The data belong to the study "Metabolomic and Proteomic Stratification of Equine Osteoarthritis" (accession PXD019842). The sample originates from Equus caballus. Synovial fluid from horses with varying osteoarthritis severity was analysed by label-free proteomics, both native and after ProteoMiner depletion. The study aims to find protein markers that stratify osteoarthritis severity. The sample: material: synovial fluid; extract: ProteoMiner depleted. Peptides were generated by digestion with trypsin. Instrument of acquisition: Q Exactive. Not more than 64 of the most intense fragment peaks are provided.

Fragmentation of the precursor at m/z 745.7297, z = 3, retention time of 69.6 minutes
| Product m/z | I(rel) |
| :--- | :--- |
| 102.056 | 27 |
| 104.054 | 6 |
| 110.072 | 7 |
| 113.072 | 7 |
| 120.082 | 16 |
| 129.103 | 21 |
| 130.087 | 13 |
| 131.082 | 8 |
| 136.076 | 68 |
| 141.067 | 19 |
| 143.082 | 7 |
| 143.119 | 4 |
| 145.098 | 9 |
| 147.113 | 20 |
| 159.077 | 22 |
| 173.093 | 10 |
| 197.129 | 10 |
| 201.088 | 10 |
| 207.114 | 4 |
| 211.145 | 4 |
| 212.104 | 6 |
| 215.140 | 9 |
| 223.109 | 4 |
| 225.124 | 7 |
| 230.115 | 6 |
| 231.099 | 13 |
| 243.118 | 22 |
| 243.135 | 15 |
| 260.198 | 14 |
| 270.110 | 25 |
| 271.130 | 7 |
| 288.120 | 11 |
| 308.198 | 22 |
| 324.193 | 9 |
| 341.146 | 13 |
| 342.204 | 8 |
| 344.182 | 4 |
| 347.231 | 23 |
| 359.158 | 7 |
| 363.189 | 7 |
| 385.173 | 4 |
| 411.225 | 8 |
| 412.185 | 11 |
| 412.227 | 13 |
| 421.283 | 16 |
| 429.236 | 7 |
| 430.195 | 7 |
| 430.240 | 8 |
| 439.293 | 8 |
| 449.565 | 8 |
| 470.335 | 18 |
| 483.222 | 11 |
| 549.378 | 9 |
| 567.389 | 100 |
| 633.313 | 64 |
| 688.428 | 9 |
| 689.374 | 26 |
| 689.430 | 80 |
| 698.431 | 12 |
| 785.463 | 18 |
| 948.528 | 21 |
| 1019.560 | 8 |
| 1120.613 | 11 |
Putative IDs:
#1 GTEAAAGTLTEITAYSMPPIIK | 0.99
Modified residues: none; Chemical formula: C99H163N23O33S; Calculated monoisotopic mass: 2234.1504 Da; Precursor mass error: +7.5 ppm; Matched intensity: 64%; Bond coverage: 13 of 21; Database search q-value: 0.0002; Taxon: Equus caballus; Order not shown by the fragments: G1-T2, A6-I12, P19-I20
Peaks accounted for: 147.113 is y1, 260.198 is y2, 470.335 is y4, 567.389 is y5, 698.431 is y6, 785.463 is y7, 948.528 is y8, 1019.560 is y9, 1120.613 is y10, 159.077 is b2, 288.120 is b3, 359.158 is b4, 430.195 is b5, 129.103 is y1-H2O, 130.087 is y1-NH3, 141.067 is b2-H2O, 270.110 is b3-H2O, 341.146 is b4-H2O, 412.185 is b5-H2O, 483.222 is b6-H2O, 131.082 is a2, 143.082 is internal AA, 145.098 is internal TA-CO, 173.093 is internal TA, 197.129 is internal TL-H2O, 201.088 is internal EA, 211.145 is internal PI, 212.104 is internal AGT-H2O, 215.140 is internal TL, 225.124 is internal EI-H2O, 230.115 is internal AGT, 231.099 is internal TE, 243.135 is internal EI, 308.198 is internal PPI, 344.182 is internal LTE, 421.283 is internal PPII, 102.056 is imm E, 104.054 is imm M, 136.076 is imm Y